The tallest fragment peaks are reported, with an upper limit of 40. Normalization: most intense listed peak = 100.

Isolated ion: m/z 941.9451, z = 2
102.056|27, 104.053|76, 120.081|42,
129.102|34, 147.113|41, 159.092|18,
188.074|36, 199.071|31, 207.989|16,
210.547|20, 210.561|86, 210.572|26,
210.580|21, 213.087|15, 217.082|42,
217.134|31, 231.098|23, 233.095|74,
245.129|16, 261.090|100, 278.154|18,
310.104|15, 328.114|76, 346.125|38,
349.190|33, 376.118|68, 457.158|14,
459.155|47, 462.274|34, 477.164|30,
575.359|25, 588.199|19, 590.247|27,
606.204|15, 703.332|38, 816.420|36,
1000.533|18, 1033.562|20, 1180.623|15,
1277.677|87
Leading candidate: MEDTEPFSEELLLAMK - confident
Error: +0.9 ppm | Share of listed intensity explained: 79% | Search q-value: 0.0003 | Measured neutral mass: 1881.876 Da | Residues whose order the peaks leave open: M1-E2, S8-L11
What each peak is: [(102.06, "imm E"), (104.05, "imm M"), (120.08, "imm F"), (129.10, "y1-18"), (147.11, "y1"), (199.07, "DT-18 internal"), (213.09, "TE-18 internal"), (217.08, "DT internal"), (217.13, "PF-28 internal"), (231.10, "TE internal"), (233.10, "a2"), (245.13, "PF internal"), (261.09, "b2"), (278.15, "y2"), (328.11, "EDT-18 internal"), (346.13, "EDT internal"), (349.19, "y3"), (376.12, "b3"), (459.16, "b4-18"), (462.27, "y4"), (477.16, "b4"), (575.36, "y5"), (588.20, "b5-18"), (590.25, "PFSEE internal"), (606.20, "b5"), (703.33, "PFSEEL internal"), (1033.56, "y9"), (1180.62, "y10"), (1277.68, "y11")]

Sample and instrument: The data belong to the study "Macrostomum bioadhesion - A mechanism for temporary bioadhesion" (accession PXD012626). Biological source: Macrostomum lignano. Recorded for this sample: strain: DV1; material: tail tissue; extract: deglycosylated. For digestion, trypsin was used. Acquired on Q Exactive with HCD.